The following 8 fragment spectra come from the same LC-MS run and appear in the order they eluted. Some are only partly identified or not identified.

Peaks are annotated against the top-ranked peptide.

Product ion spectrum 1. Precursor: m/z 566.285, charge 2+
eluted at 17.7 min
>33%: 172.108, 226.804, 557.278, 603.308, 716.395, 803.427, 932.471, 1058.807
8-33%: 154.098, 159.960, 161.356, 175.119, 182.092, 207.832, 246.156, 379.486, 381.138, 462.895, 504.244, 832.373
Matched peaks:
mz,ion
172.11,a2
175.12,y1
182.09,b2-H2O
246.16,y2
504.24,y4
557.28,parent-H2O++
603.31,y5
716.40,y6
803.43,y7
932.47,y8
Call: QAESIVEEAR, 99%

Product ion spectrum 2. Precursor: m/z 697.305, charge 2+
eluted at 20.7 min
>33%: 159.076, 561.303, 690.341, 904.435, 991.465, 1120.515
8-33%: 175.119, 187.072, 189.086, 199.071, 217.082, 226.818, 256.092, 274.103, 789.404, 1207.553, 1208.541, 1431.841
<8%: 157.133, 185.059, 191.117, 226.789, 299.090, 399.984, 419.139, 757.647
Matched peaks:
mz,ion
159.08,a2
175.12,y1
187.07,b2
189.09,internal-SE-CO
199.07,internal-SE-H2O
217.08,internal-SE
256.09,b3-H2O
274.10,b3
419.14,internal-SESD
561.30,y5
690.34,y6
789.40,y7
904.44,y8
991.47,y9
1120.52,y10
1207.55,y11
Call: DASESDVEGSLER, 99%

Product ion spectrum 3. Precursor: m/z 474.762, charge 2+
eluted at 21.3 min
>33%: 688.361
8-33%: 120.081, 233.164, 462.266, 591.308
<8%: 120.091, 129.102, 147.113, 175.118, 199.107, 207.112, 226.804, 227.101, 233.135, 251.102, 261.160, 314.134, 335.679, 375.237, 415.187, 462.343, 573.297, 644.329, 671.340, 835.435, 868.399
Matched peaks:
mz,ion
120.08,immonium F
175.12,y1
199.11,internal-PE-CO
227.10,internal-PE
233.16,a2
261.16,b2
314.13,internal-PES
335.68,y6-H2O++
375.24,y3
462.27,y4
573.30,y5-H2O
591.31,y5
671.34,y6-NH3
688.36,y6
835.44,y7
Call: IFPESTVR, 99%

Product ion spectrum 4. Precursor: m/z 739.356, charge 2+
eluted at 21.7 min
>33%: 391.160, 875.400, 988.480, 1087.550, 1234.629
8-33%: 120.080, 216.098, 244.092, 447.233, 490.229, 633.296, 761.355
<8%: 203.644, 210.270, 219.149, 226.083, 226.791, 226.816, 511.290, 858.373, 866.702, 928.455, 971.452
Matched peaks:
mz,ion
120.08,immonium F
216.10,a2
226.08,b2-H2O
244.09,b2
391.16,b3
447.23,y5
490.23,b4
633.30,y7
761.36,y8
858.37,y9-NH3
875.40,y9
971.45,y10-NH3
988.48,y10
1087.55,y11
1234.63,y12
Call: NEFVINQGEGTGGR, 99%

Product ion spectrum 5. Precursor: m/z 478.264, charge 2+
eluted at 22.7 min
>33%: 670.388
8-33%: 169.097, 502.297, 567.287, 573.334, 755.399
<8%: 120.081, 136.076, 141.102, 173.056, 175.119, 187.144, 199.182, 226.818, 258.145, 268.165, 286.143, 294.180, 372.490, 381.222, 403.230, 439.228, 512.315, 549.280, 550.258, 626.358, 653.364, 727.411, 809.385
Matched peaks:
mz,ion
141.10,internal-PA-CO
169.10,internal-PA
173.06,b2
175.12,y1
258.15,a3
268.17,internal-GIP
286.14,b3
403.23,y3
502.30,y4
573.33,y5
653.36,y6-NH3
670.39,y6
Call: DGIPAVVER, 99%

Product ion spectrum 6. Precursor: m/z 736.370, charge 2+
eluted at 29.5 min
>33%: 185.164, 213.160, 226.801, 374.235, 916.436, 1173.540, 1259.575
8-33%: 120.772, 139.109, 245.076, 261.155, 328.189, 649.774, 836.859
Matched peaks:
mz,ion
185.16,a2
213.16,b2
245.08,internal-DE
261.16,y2
328.19,b3
374.24,y3
916.44,y7
1259.58,y10
Call: VLDEVTDYYLNK, 90%

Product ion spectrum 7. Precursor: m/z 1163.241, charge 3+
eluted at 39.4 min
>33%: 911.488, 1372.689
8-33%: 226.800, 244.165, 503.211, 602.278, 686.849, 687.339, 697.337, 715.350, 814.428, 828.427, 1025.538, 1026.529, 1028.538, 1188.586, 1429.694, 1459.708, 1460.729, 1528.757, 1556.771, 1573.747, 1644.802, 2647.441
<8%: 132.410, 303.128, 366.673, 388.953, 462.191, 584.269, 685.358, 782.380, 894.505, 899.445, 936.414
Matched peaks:
mz,ion
244.17,y2
303.13,internal-SGSA
503.21,b6
584.27,b7-H2O
602.28,b7
686.85,y13++
715.35,b8
814.43,b9
911.49,y9
1025.54,y10
1028.54,b11
1188.59,y11
1372.69,y13
1429.69,b15
1459.71,y14
1528.76,b16
1573.75,y15
1644.80,y16
Call: AESGSAVLVDVNTGEVLAMANSPSYNPNNLAGTPK, 90%

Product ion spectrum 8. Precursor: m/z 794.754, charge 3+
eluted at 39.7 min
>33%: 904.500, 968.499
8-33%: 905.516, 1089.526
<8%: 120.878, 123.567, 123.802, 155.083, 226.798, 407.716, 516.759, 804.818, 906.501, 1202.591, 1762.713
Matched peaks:
mz,ion
155.08,internal-PG
407.72,y8++
904.50,y10-CH4SO
968.50,y10
1089.53,b11
1202.59,b12
Call: LAENVSM[Oxidation]TVAGLLVPGPLM[Oxidation]GGPAR, 60%; anything else, 40%

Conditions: Taxon: Salmonella enterica subsp. enterica serovar Typhimurium str. SL1344. The study asks which proteins form the cell division complex (divisome) in Salmonella Typhimurium, which has two alternative septal penicillin-binding proteins, PBP3 and PBP3SAL. Divisome complexes were pulled down from detergent-solubilised membranes of mutants lacking either PBP3 or PBP3SAL, grown at acidic pH, and identified by proteomics. A wild-type membrane control grown at neutral pH was also prepared. Sample conditions: strain: SL1344; material: membrane protein pull-down; genotype: deletion of PBP3SAL; medium: LB pH 4.6; time: mid-exponential phase; extract: NP-40 solubilised membrane proteins. The enzyme used for digestion was trypsin. Which instrument? Orbitrap Exploris 240.